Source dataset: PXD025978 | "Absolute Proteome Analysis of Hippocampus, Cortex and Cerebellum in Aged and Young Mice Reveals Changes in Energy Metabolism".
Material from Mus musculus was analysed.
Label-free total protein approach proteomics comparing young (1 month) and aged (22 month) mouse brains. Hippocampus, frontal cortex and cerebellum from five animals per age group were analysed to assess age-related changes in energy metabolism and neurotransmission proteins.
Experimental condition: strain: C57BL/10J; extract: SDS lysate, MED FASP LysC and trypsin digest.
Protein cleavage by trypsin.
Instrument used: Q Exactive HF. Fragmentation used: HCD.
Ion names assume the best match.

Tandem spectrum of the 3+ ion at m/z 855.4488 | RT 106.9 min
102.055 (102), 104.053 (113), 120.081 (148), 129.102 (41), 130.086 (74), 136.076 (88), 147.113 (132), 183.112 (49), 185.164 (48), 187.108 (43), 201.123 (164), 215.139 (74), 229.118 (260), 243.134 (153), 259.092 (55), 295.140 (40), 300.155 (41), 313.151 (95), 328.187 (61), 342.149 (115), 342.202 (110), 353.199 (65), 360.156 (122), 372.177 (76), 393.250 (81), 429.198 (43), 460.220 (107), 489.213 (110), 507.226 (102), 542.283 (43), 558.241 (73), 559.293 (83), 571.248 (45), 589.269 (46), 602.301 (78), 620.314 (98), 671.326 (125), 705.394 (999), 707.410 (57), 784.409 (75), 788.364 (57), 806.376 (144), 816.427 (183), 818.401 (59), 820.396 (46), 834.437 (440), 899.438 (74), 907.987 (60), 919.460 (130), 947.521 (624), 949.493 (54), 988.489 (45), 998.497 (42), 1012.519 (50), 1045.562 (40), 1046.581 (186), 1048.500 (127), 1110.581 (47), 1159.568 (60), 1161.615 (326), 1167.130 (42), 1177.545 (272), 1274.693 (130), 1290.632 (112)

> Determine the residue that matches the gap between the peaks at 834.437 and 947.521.
The gap is 113.084, which matches leucine or isoleucine (L/I), residue mass 113.084.

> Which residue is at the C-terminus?
Lysine, written K.

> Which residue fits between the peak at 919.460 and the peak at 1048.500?
Gap: 129.040 | Match: glutamate (E) | Residue mass: 129.043

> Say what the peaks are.
a1 102.06, immonium M 104.05, immonium F 120.08, y1-H2O 129.10, y1-NH3 130.09, y1 147.11, a2 201.12, int EL-CO 215.14, b2 229.12, int EL 243.13, int EE 259.09, int PSQ-H2O 295.14, int LGE 300.16, int PSQ 313.15, int LDV 328.19, b3-H2O 342.15, int ILD 342.20, y6²⁺ 353.20, b3 360.16, int ELE 372.18, y3 393.25, int GELE 429.20, int PSQF 460.22, b4-H2O 489.21, b4 507.23, b5-H2O 602.30, b5 620.31, y6 705.39, b7-H2O 788.36, b7 806.38, y7-H2O 816.43, y7 834.44, b8 919.46, y8 947.52, y9 1046.58, b9 1048.50, y10 1161.62, b10 1177.55, y11 1274.69, b11 1290.63

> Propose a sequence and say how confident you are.
* EVMFLGELEEILDVIEPSQFVK [99%]

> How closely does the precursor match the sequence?
The mass error is +4.5 ppm, as the calculated m/z is 855.4450.

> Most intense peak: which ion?
m/z 705.394 is y6: the last 6 residues (PSQFVK), charge 1+.

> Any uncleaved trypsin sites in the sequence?
Missed sites: 0.